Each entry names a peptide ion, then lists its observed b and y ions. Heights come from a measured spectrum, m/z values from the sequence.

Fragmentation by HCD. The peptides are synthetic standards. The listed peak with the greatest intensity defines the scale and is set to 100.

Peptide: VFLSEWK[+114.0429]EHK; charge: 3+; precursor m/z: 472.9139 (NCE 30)
147.1128 16 y1
247.1441 24 b2
284.1717 12 y2
413.2143 9 y3
421.2194 13 y5^2
485.7407 14 y6^2
529.2567 85 y7^2
585.7988 100 y8^2
655.3522 20 y4
659.3329 56 y9^2
841.4315 39 y5
970.4741 21 y6
1057.5061 50 y7
1170.5902 3 y8

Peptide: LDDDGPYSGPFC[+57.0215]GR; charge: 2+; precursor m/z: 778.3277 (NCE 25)
175.1190 3 y1
229.1183 16 b2
232.1404 17 y2
344.1452 12 b3
392.1711 16 y3
459.1722 16 b4
516.1936 10 b5
520.7346 29 y9^2
539.2395 2 y4
549.2453 14 y10^2
606.7587 4 y11^2
636.2922 36 y5
664.2722 7 y12^2
693.3137 100 y6
721.7857 2 y13^2
776.3098 6 b7
780.3458 84 y7
863.3417 8 b8
920.3632 4 b9
943.4091 14 y8
1040.4618 55 y9
1097.4833 42 y10
1164.4844 2 b11
1212.5103 14 y11
1324.5150 2 b12
1327.5372 10 y12
1442.5641 5 y13

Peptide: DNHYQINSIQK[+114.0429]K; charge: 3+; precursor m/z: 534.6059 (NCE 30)
147.1128 8 y1
184.0717 3 b3^2
230.0771 3 b2
259.1583 2 y3^2
315.7003 6 y4^2
329.6326 17 b5^2
359.2163 5 y5^2
367.1360 24 b3
386.1747 3 b6^2
389.2507 31 y2
416.2378 5 y6^2
443.1961 5 b7^2
472.7798 2 y7^2
486.7121 17 b8^2
517.3093 62 y3
530.1994 27 b4
630.3933 31 y4
658.2579 100 b5
686.8702 4 y10^2
717.4254 51 y5
771.3420 37 b6
831.4683 32 y6
885.3849 10 b7
944.5524 2 y7
972.4170 14 b8

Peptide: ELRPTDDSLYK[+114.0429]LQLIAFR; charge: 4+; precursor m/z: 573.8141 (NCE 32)
175.1190 13 y1
243.1339 20 b2
322.1874 13 y2
393.2245 100 y3
457.7143 6 b8^2
506.3085 74 y4
551.8402 9 y8^2
619.3926 62 y5
633.3719 26 y9^2
712.3624 9 b6
747.4512 27 y6
827.3893 22 b7
860.5353 30 y7
914.4214 26 b8
1027.5055 17 b9
1190.5688 24 b10

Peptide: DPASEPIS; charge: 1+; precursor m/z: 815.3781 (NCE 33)
213.0870 39 b2
219.1339 19 y2
284.1241 76 b3
316.1867 100 y3
371.1561 36 b4
445.2293 6 y4
500.1987 33 b5
597.2515 8 b6
710.3356 4 b7